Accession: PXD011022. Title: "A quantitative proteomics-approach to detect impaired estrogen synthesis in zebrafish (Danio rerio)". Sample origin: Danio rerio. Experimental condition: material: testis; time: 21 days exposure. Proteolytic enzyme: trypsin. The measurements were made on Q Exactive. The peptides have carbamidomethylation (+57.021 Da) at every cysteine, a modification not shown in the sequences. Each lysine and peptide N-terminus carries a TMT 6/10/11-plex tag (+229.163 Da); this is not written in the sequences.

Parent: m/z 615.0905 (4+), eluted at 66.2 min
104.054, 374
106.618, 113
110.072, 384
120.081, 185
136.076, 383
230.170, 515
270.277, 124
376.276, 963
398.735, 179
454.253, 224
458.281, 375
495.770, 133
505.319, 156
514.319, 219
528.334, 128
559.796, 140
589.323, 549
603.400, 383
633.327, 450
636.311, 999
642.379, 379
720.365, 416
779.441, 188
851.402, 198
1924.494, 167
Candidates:
1. GNIQHQTQEYEALLNIK - high
Modifications: only the fixed ones
Elemental formula: C103[13C]8H179N27[15N]2O33
Explained intensity: 52%
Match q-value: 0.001
Residues the ladder does not order: G1-I3, T7-E9, Y10-L14, N15-I16
Labelled peaks:
m/z 376.276: y1
m/z 603.400: y3
m/z 514.319: b3
m/z 642.379: b4
m/z 779.441: b5
m/z 454.253: b6++
m/z 633.327: b9++
m/z 495.770: b7-H2O++
m/z 559.796: b8-H2O++
m/z 110.072: imm H
m/z 136.076: imm Y
m/z 230.170: intact tag